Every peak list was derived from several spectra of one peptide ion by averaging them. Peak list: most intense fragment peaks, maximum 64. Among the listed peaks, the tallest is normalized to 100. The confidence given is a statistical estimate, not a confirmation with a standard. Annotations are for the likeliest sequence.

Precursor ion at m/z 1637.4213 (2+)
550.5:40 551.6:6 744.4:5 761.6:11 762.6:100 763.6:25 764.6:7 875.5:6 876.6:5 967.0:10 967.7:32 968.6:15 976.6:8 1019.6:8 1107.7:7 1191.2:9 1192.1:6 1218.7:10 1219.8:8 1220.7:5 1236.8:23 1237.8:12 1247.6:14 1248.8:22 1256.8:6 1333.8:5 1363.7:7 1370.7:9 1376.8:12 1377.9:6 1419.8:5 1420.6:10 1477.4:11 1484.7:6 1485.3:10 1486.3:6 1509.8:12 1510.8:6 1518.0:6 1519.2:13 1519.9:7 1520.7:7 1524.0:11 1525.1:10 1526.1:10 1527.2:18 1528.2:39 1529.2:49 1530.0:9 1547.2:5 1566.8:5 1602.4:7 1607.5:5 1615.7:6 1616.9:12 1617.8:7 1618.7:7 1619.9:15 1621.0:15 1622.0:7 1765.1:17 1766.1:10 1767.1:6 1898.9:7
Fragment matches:
m/z 762.6: y4
m/z 550.5: y2
m/z 967.7: b3
m/z 763.6: y4 13C
m/z 1236.8: y8
m/z 1248.8: b6
m/z 1765.1: b10
m/z 968.6: b3 13C
m/z 1619.9: y12-H2O or b9-NH3
m/z 1509.8: y11
m/z 1376.8: b7
m/z 1237.8: y8 13C
m/z 1524.0: b8
m/z 1218.7: y8-H2O
m/z 1525.1: b8 13C
m/z 1766.1: b10 13C
m/z 1370.7: y19++
m/z 976.6: y6
m/z 1107.7: y7
m/z 1256.8: b17++
m/z 1510.8: y11 13C
m/z 551.6: y2 13C
m/z 875.5: y5
m/z 1377.9: b7 13C
m/z 1419.8: y20++
m/z 744.4: y4-H2O
m/z 1333.8: y9-H2O
Candidates: {"(itraq8)-MVK(itraq8)PALQFIQGTDEMTIPDVK(itraq8)": "almost certain"}
Mods: an iTRAQ 8-plex tag on the N-terminus, an iTRAQ 8-plex tag on K3 and an iTRAQ 8-plex tag on K21; Bonds covered: 13 of 20; Protein's organism: Arabidopsis thaliana

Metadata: The sample was taken from Arabidopsis thaliana. Frag. method: CID. MS2 resolution: low (0.5 m/z tolerance).